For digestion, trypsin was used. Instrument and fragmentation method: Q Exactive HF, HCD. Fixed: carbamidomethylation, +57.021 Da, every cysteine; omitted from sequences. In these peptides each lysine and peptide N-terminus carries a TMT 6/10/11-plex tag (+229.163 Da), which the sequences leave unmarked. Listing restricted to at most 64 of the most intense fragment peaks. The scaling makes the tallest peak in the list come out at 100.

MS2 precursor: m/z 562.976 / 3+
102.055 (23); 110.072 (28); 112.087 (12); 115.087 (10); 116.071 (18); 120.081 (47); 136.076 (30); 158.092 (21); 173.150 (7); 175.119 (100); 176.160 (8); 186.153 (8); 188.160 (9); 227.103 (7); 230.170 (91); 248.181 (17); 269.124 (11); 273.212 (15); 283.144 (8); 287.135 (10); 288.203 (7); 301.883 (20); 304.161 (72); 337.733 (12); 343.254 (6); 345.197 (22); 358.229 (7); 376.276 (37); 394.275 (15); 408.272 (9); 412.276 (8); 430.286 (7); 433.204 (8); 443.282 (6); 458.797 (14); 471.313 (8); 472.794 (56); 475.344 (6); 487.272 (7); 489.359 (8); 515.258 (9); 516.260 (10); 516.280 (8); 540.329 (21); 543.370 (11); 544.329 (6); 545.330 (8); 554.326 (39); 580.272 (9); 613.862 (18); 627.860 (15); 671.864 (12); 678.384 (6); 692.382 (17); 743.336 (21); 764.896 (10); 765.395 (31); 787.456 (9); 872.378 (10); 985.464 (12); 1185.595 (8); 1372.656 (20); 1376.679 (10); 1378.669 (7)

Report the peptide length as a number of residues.
Residue count: 9.

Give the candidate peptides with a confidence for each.
DKLEYFEER
Reliability: confident

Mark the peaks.
| m/z | ion |
|---|---|
| 175.119 | y1 |
| 230.170 | cleaved tag |
| 304.161 | y2 |
| 472.794 | b4^2 |
| 120.081 | imm(F) |
| 554.326 | b5^2 |
| 136.076 | imm(Y) |
| 102.055 | imm(E) |
| 345.197 | b1 |
| 743.336 | y5 |
| 158.092 | y1-17 |
| 692.382 | b7^2 |
| 627.860 | b6^2 |
| 671.864 | y8^2 |
| 112.087 | imm(R-17) |
| 985.464 | y7 |
| 872.378 | y6 |
| 287.135 | y2-17 |
| 408.272 | b3^2 |
| 580.272 | y4 |
| 433.204 | y3 |